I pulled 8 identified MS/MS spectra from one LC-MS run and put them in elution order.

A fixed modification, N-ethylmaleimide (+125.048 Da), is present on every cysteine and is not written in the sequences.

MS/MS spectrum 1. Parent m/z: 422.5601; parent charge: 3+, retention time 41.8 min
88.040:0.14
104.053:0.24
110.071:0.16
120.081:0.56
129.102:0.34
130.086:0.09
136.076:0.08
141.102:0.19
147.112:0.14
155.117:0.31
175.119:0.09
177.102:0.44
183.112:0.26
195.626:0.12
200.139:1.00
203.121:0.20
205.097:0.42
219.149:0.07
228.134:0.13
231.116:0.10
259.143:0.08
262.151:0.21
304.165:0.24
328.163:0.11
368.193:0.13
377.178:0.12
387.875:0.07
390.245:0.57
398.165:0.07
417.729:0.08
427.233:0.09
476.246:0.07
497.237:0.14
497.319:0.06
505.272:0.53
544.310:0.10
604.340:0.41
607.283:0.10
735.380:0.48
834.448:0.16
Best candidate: NIGFVMVDSRK
ID confidence: 0.99
Mods: none
Bonds covered: 7 of 10
Ion assignments:
88.040:0.14 <immonium D>
104.053:0.24 <immonium M>
110.071:0.16 <?>
120.081:0.56 <immonium F>
129.102:0.34 <y1-18>
130.086:0.09 <y1-17>
136.076:0.08 <?>
141.102:0.19 <?>
147.112:0.14 <y1>
155.117:0.31 <?>
175.119:0.09 <?>
177.102:0.44 <GF-28 internal>
183.112:0.26 <?>
195.626:0.12 <y3^2>
200.139:1.00 <a2>
203.121:0.20 <VM-28 internal>
205.097:0.42 <GF internal>
219.149:0.07 <?>
228.134:0.13 <b2>
231.116:0.10 <VM internal>
259.143:0.08 <?>
262.151:0.21 <?>
304.165:0.24 <GFV internal>
328.163:0.11 <?>
368.193:0.13 <y6^2>
377.178:0.12 <?>
387.875:0.07 <?>
390.245:0.57 <y3>
398.165:0.07 <?>
417.729:0.08 <y7^2>
427.233:0.09 <?>
476.246:0.07 <?>
497.237:0.14 <?>
497.319:0.06 <?>
505.272:0.53 <y4>
544.310:0.10 <?>
604.340:0.41 <y5>
607.283:0.10 <?>
735.380:0.48 <y6>
834.448:0.16 <y7>

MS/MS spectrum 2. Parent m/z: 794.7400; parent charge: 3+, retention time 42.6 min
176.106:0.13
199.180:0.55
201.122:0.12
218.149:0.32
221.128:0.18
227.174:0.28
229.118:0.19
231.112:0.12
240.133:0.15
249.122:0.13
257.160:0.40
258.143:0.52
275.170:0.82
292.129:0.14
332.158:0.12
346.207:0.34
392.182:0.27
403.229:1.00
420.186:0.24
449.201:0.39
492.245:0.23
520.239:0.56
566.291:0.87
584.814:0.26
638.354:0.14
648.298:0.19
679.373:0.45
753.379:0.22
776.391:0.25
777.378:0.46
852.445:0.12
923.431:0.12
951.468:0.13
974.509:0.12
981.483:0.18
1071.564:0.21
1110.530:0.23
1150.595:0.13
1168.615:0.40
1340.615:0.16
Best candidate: IIEQCLNKM[Oxidation]PPGEIKVDDAK
ID confidence: 0.90
Mods: oxidation on M9
Bonds covered: 5 of 19
Ion assignments:
176.106:0.13 <?>
199.180:0.55 <a2>
201.122:0.12 <y2-17>
218.149:0.32 <y2>
221.128:0.18 <?>
227.174:0.28 <b2>
229.118:0.19 <?>
231.112:0.12 <?>
240.133:0.15 <?>
249.122:0.13 <?>
257.160:0.40 <?>
258.143:0.52 <?>
275.170:0.82 <?>
292.129:0.14 <?>
332.158:0.12 <?>
346.207:0.34 <?>
392.182:0.27 <?>
403.229:1.00 <?>
420.186:0.24 <?>
449.201:0.39 <?>
492.245:0.23 <?>
520.239:0.56 <?>
566.291:0.87 <?>
584.814:0.26 <y11^2>
638.354:0.14 <?>
648.298:0.19 <?>
679.373:0.45 <?>
753.379:0.22 <?>
776.391:0.25 <?>
777.378:0.46 <?>
852.445:0.12 <?>
923.431:0.12 <?>
951.468:0.13 <?>
974.509:0.12 <y9>
981.483:0.18 <?>
1071.564:0.21 <y10>
1110.530:0.23 <?>
1150.595:0.13 <y11-18>
1168.615:0.40 <y11>
1340.615:0.16 <?>

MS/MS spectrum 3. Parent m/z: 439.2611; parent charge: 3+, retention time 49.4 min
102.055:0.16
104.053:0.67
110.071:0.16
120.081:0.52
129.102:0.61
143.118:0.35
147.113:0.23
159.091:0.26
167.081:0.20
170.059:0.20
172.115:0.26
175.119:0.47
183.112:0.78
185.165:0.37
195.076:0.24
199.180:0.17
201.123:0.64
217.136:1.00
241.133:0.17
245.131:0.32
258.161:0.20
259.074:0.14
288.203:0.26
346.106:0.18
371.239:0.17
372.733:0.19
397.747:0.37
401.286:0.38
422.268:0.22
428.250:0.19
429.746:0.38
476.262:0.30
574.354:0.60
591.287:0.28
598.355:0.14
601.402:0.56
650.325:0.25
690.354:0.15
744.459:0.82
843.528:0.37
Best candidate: EVMIVGIGEKIK
ID confidence: 0.90
Mods: none
Bonds covered: 4 of 11
Ion assignments:
102.055:0.16 <a1>
104.053:0.67 <immonium M>
110.071:0.16 <?>
120.081:0.52 <?>
129.102:0.61 <y1-18>
143.118:0.35 <?>
147.113:0.23 <y1>
159.091:0.26 <?>
167.081:0.20 <?>
170.059:0.20 <?>
172.115:0.26 <?>
175.119:0.47 <?>
183.112:0.78 <?>
185.165:0.37 <?>
195.076:0.24 <?>
199.180:0.17 <?>
201.123:0.64 <a2>
217.136:1.00 <?>
241.133:0.17 <?>
245.131:0.32 <?>
258.161:0.20 <?>
259.074:0.14 <?>
288.203:0.26 <?>
346.106:0.18 <?>
371.239:0.17 <?>
372.733:0.19 <y7^2>
397.747:0.37 <?>
401.286:0.38 <?>
422.268:0.22 <y8^2>
428.250:0.19 <IGEK internal>
429.746:0.38 <?>
476.262:0.30 <?>
574.354:0.60 <y5>
591.287:0.28 <?>
598.355:0.14 <?>
601.402:0.56 <?>
650.325:0.25 <?>
690.354:0.15 <?>
744.459:0.82 <y7>
843.528:0.37 <y8>

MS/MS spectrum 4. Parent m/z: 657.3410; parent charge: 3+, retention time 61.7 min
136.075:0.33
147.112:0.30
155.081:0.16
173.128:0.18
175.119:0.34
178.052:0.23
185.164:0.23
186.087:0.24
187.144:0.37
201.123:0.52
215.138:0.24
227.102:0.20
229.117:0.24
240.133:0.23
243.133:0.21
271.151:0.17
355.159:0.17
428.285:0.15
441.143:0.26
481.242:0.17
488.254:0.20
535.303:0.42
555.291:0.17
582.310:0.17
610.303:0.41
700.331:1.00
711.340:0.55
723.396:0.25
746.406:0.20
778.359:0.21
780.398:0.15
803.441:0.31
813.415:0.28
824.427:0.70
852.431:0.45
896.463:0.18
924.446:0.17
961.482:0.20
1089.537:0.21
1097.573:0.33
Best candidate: ANVKGYLGPEQLPDCLK
ID confidence: 0.90
Mods: only the fixed ones
Bonds covered: 7 of 16
Ion assignments:
136.075:0.33 <immonium Y>
147.112:0.30 <y1>
155.081:0.16 <?>
173.128:0.18 <?>
175.119:0.34 <?>
178.052:0.23 <?>
185.164:0.23 <?>
186.087:0.24 <b2>
187.144:0.37 <?>
201.123:0.52 <?>
215.138:0.24 <?>
227.102:0.20 <?>
229.117:0.24 <?>
240.133:0.23 <?>
243.133:0.21 <?>
271.151:0.17 <?>
355.159:0.17 <PEQ internal>
428.285:0.15 <?>
441.143:0.26 <PDC internal>
481.242:0.17 <?>
488.254:0.20 <y3>
535.303:0.42 <?>
555.291:0.17 <?>
582.310:0.17 <?>
610.303:0.41 <?>
700.331:1.00 <y5>
711.340:0.55 <?>
723.396:0.25 <?>
746.406:0.20 <b7>
778.359:0.21 <?>
780.398:0.15 <?>
803.441:0.31 <b8>
813.415:0.28 <y6>
824.427:0.70 <?>
852.431:0.45 <?>
896.463:0.18 <?>
924.446:0.17 <y7-17>
961.482:0.20 <?>
1089.537:0.21 <?>
1097.573:0.33 <?>

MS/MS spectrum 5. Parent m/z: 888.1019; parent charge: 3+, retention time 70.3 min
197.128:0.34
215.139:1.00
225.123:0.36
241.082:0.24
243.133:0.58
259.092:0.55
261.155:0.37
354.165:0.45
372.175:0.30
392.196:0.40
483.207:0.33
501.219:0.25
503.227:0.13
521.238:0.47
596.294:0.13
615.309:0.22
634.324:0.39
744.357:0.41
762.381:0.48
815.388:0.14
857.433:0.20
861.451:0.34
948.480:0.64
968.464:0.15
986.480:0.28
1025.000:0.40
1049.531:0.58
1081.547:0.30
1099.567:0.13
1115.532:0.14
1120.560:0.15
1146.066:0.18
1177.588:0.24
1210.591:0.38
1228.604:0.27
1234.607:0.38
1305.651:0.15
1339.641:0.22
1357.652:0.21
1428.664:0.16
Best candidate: ELEEISERLEEAGGATSVQIEMNK
ID confidence: 0.99
Mods: none
Bonds covered: 19 of 23
Ion assignments:
197.128:0.34 <?>
215.139:1.00 <a2>
225.123:0.36 <b2-18>
241.082:0.24 <EE-18 internal>
243.133:0.58 <b2>
259.092:0.55 <EE internal>
261.155:0.37 <y2>
354.165:0.45 <b3-18>
372.175:0.30 <b3>
392.196:0.40 <y3>
483.207:0.33 <b4-18>
501.219:0.25 <b4>
503.227:0.13 <y4-18>
521.238:0.47 <y4>
596.294:0.13 <b5-18>
615.309:0.22 <?>
634.324:0.39 <y5>
744.357:0.41 <?>
762.381:0.48 <y6>
815.388:0.14 <?>
857.433:0.20 <?>
861.451:0.34 <y7>
948.480:0.64 <y8>
968.464:0.15 <b8-18>
986.480:0.28 <b8>
1025.000:0.40 <y19^2>
1049.531:0.58 <y9>
1081.547:0.30 <y20^2>
1099.567:0.13 <b9>
1115.532:0.14 <?>
1120.560:0.15 <y10>
1146.066:0.18 <y21^2>
1177.588:0.24 <y11>
1210.591:0.38 <y22^2>
1228.604:0.27 <b10>
1234.607:0.38 <y12>
1305.651:0.15 <y13>
1339.641:0.22 <b11-18>
1357.652:0.21 <b11>
1428.664:0.16 <?>

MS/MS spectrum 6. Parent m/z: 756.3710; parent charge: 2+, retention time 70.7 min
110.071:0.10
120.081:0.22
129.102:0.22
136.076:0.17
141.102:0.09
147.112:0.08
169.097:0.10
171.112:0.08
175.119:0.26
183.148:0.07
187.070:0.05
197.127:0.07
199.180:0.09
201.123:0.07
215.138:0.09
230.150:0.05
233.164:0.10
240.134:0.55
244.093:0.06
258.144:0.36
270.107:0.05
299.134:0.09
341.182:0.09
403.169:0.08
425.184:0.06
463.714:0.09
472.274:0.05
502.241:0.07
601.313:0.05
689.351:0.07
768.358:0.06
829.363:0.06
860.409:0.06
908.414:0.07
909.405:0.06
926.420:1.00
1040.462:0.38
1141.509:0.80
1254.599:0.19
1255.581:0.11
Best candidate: GSIITNPCVVCR
ID confidence: 0.99
Mods: only the fixed ones
Bonds covered: 8 of 11
Ion assignments:
110.071:0.10 <?>
120.081:0.22 <?>
129.102:0.22 <?>
136.076:0.17 <?>
141.102:0.09 <?>
147.112:0.08 <?>
169.097:0.10 <?>
171.112:0.08 <?>
175.119:0.26 <y1>
183.148:0.07 <?>
187.070:0.05 <?>
197.127:0.07 <IT-18 internal>
199.180:0.09 <?>
201.123:0.07 <SI internal>
215.138:0.09 <IT internal>
230.150:0.05 <a3>
233.164:0.10 <?>
240.134:0.55 <b3-18>
244.093:0.06 <?>
258.144:0.36 <b3>
270.107:0.05 <?>
299.134:0.09 <?>
341.182:0.09 <?>
403.169:0.08 <?>
425.184:0.06 <PCV internal>
463.714:0.09 <y6^2>
472.274:0.05 <b5>
502.241:0.07 <y3>
601.313:0.05 <y4>
689.351:0.07 <?>
768.358:0.06 <?>
829.363:0.06 <y5>
860.409:0.06 <?>
908.414:0.07 <?>
909.405:0.06 <?>
926.420:1.00 <y6>
1040.462:0.38 <y7>
1141.509:0.80 <y8>
1254.599:0.19 <y9>
1255.581:0.11 <?>

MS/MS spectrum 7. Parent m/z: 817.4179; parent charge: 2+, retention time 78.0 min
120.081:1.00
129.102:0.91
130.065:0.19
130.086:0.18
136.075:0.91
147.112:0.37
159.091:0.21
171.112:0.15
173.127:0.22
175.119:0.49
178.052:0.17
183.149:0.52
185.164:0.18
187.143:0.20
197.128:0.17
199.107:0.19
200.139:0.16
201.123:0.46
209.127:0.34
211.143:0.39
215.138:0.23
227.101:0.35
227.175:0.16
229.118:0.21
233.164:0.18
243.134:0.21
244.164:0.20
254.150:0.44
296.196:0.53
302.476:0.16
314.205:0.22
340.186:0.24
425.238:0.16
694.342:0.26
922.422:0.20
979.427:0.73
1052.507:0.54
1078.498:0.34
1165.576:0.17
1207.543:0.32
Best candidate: LSLLEVGCGTGANFK
ID confidence: 0.99
Mods: only the fixed ones
Bonds covered: 8 of 14
Ion assignments:
120.081:1.00 <immonium F>
129.102:0.91 <y1-18>
130.065:0.19 <?>
130.086:0.18 <y1-17>
136.075:0.91 <?>
147.112:0.37 <y1>
159.091:0.21 <?>
171.112:0.15 <?>
173.127:0.22 <a2>
175.119:0.49 <?>
178.052:0.17 <?>
183.149:0.52 <?>
185.164:0.18 <?>
187.143:0.20 <?>
197.128:0.17 <?>
199.107:0.19 <?>
200.139:0.16 <?>
201.123:0.46 <b2>
209.127:0.34 <?>
211.143:0.39 <?>
215.138:0.23 <?>
227.101:0.35 <?>
227.175:0.16 <?>
229.118:0.21 <?>
233.164:0.18 <?>
243.134:0.21 <?>
244.164:0.20 <?>
254.150:0.44 <?>
296.196:0.53 <b3-18>
302.476:0.16 <?>
314.205:0.22 <b3>
340.186:0.24 <?>
425.238:0.16 <?>
694.342:0.26 <y7>
922.422:0.20 <y8>
979.427:0.73 <y9>
1052.507:0.54 <?>
1078.498:0.34 <y10>
1165.576:0.17 <?>
1207.543:0.32 <y11>

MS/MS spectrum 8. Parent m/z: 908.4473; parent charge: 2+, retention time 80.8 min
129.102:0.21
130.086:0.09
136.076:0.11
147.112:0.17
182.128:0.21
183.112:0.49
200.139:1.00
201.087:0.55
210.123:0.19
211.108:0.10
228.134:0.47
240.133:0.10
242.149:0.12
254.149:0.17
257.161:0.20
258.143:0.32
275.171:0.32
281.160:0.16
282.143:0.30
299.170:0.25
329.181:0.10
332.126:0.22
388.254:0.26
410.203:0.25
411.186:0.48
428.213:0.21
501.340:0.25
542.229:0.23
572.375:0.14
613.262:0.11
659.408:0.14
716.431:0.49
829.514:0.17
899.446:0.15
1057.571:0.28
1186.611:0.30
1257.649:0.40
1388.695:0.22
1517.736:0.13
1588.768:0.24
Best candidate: QVAEMAECIGSALIQK
ID confidence: 0.90
Mods: only the fixed ones
Bonds covered: 14 of 15
Ion assignments:
129.102:0.21 <y1-18>
130.086:0.09 <y1-17>
136.076:0.11 <?>
147.112:0.17 <y1>
182.128:0.21 <?>
183.112:0.49 <?>
200.139:1.00 <a2>
201.087:0.55 <AE internal>
210.123:0.19 <b2-18>
211.108:0.10 <b2-17>
228.134:0.47 <b2>
240.133:0.10 <?>
242.149:0.12 <IQ internal>
254.149:0.17 <?>
257.161:0.20 <y2-18>
258.143:0.32 <y2-17>
275.171:0.32 <y2>
281.160:0.16 <b3-18>
282.143:0.30 <b3-17>
299.170:0.25 <b3>
329.181:0.10 <IGSA internal>
332.126:0.22 <AEM internal>
388.254:0.26 <y3>
410.203:0.25 <b4-18>
411.186:0.48 <b4-17>
428.213:0.21 <b4>
501.340:0.25 <y4>
542.229:0.23 <b5-17>
572.375:0.14 <y5>
613.262:0.11 <b6-17>
659.408:0.14 <y6>
716.431:0.49 <y7>
829.514:0.17 <y8>
899.446:0.15 <p-18^2>
1057.571:0.28 <y9>
1186.611:0.30 <y10>
1257.649:0.40 <y11>
1388.695:0.22 <y12>
1517.736:0.13 <y13>
1588.768:0.24 <y14>

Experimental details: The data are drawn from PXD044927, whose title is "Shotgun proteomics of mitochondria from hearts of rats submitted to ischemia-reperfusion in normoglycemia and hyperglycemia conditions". Source organism: Rattus norvegicus. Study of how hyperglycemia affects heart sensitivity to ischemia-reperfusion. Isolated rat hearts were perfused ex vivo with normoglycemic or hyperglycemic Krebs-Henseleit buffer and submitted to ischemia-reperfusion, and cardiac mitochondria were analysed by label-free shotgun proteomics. Experimental condition: material: cardiac mitochondria; treatment: ex vivo ischemia-reperfusion; medium: hyperglycemic Krebs-Henseleit buffer. Proteolysis: trypsin. Spectra were acquired on Q Exactive HF.